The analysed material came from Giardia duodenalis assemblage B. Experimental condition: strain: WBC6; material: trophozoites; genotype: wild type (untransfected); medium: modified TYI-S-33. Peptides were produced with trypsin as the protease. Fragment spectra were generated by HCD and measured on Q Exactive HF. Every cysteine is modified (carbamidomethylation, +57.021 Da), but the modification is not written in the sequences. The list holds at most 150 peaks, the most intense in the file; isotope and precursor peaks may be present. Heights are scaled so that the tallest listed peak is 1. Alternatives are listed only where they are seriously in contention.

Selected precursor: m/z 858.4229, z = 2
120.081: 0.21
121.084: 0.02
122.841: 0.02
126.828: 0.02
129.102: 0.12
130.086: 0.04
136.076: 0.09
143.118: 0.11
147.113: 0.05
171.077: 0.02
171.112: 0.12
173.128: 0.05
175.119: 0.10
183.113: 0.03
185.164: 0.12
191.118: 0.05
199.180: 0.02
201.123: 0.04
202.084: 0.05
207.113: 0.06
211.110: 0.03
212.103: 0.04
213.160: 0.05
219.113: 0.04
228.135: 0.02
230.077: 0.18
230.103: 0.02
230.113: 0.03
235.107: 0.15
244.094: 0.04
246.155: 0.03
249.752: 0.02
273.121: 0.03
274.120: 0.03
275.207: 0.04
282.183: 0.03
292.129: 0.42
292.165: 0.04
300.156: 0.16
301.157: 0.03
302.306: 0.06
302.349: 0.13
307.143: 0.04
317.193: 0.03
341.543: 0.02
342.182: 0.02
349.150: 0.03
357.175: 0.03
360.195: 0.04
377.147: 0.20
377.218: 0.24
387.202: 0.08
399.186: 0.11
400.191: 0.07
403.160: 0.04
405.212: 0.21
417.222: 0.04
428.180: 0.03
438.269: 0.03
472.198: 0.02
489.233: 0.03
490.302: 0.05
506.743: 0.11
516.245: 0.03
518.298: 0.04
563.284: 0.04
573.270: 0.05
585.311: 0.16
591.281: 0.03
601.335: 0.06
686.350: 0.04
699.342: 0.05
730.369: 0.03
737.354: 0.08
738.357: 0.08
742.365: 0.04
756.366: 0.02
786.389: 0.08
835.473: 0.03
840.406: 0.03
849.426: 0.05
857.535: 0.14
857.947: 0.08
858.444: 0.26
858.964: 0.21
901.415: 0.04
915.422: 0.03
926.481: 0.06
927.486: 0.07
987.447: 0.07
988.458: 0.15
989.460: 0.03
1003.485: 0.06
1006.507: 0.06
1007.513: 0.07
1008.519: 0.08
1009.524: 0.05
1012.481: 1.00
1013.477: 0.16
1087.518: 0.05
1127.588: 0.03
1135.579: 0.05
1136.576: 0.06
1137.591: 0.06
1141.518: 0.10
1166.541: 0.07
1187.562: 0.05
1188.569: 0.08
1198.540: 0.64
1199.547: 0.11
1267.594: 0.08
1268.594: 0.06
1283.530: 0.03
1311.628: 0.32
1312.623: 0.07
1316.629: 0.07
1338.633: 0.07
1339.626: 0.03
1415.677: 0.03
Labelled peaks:
1012.481 → y10
1198.540 → y12
292.129 → b3
1311.628 → y13
377.218 → a4
405.212 → b4
120.081 → immonium F
300.156 → internal IGE
1013.477 → y10 13C
585.311 → y6
235.107 → b2
171.112 → internal GI
1199.547 → y12 13C
506.743 → y10++
143.118 → internal GI-CO
175.119 → y1
1141.518 → y11
387.202 → b4-H2O
786.389 → y8
1312.623 → y13 13C
1338.633 → b14-H2O
207.113 → a2
490.302 → a5
699.342 → y7
202.084 → internal SN
849.426 → p-H2O++
417.222 → y4
686.350 → b7-H2O
518.298 → b5
360.195 → y3
212.103 → internal NP
274.120 → b3-H2O
428.180 → internal PESN
1339.626 → b14-H2O 13C
915.422 → y9
301.157 → internal IGE 13C
121.084 → immonium F 13C
Top hit: SFGIIGEPESNPAGANR - 0.99
Modified residues: none
Monoisotopic mass: 1714.8275 Da
Order not shown by the fragments: S1-F2, P12-A13, A15-N16